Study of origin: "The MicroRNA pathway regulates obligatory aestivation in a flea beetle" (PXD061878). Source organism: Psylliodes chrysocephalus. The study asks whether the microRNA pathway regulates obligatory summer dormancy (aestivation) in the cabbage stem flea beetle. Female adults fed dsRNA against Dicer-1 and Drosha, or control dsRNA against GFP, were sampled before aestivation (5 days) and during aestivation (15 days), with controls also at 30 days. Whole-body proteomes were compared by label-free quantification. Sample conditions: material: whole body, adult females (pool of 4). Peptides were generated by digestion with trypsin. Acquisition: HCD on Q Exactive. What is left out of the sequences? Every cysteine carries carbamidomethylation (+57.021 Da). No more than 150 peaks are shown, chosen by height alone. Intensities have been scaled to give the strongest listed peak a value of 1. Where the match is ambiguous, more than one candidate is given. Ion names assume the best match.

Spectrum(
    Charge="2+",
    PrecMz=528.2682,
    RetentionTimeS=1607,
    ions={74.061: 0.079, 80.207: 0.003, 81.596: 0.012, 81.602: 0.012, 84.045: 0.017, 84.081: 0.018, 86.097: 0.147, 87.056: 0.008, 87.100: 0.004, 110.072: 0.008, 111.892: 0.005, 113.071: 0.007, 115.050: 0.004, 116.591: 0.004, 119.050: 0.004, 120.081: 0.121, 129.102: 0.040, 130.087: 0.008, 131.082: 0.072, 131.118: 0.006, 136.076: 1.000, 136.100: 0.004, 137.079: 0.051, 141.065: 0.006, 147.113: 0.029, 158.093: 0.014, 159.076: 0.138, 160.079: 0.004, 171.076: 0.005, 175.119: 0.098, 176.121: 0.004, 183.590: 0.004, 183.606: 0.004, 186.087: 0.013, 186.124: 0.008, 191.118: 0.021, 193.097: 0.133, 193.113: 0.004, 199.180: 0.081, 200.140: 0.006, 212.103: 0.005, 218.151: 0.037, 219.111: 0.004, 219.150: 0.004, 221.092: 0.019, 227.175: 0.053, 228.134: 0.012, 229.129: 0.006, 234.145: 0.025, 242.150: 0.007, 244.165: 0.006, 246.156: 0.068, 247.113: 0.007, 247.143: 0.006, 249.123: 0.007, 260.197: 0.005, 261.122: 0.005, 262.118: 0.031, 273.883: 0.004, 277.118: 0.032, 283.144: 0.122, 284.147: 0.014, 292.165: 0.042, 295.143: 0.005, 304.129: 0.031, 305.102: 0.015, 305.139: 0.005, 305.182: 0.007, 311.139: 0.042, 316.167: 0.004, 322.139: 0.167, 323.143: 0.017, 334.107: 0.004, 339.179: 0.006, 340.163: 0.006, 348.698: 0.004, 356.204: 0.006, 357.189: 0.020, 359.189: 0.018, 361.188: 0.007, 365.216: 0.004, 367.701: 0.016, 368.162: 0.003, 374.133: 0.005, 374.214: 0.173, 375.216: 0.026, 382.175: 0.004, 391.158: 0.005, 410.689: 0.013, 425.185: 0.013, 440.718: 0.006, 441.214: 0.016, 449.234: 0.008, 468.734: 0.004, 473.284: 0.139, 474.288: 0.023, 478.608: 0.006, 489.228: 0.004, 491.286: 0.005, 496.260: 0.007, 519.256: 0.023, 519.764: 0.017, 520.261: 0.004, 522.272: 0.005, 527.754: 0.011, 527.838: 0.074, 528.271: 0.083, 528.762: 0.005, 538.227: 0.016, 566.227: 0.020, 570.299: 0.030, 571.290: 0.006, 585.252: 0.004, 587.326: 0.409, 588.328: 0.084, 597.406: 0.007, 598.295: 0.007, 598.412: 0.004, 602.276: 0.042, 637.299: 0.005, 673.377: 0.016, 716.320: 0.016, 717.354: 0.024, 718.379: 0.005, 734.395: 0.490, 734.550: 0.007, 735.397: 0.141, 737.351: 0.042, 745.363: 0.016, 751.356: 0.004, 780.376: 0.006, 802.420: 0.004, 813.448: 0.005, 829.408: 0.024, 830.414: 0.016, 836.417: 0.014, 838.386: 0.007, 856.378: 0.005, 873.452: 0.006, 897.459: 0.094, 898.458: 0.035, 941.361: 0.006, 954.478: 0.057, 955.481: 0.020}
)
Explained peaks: a1 74.061 | imm(Q-NH3) 84.045 | imm(N) 87.056 | imm(F) 120.081 | a2 131.082 | imm(Y) 136.076 | imm(Y) iso1 137.079 | b2-H2O 141.065 | y1-NH3 158.093 | b2 159.076 | b2 iso1 160.079 | y1 175.119 | y1 iso1 176.121 | internal-GY-CO 193.097 | internal-VQ-CO 200.140 | internal-GY 221.092 | internal-VQ 228.134 | y2-NH3 229.129 | y2 246.156 | internal-FN 262.118 | internal-YF-CO 283.144 | internal-YF-CO iso1 284.147 | b3-H2O 304.129 | internal-YF 311.139 | b3 322.139 | b3 iso1 323.143 | y3-H2O 356.204 | y3-NH3 357.189 | y6-NH3 2+ 359.189 | internal-FNV 361.188 | y6 2+ 367.701 | internal-GYF 368.162 | y3 374.214 | y3 iso1 375.216 | internal-YFN 425.185 | y7-NH3 2+ 440.718 | y7 2+ 449.234 | y4 473.284 | y4 iso1 474.288 | b5-NH3 566.227 | y5-NH3 570.299 | y5 587.326 | y5 iso1 588.328 | y6 734.395 | y6 iso1 735.397 | y7 897.459 | y7 iso1 898.458 | y8 954.478 | y8 iso1 955.481
Match: TGYFNVQAR
Assignment confidence: near certain, 99%
Chemical formula: C47H70N14O14
Backbone bonds with an ion: 8 of 8
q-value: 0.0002
Stretches of unproven order: none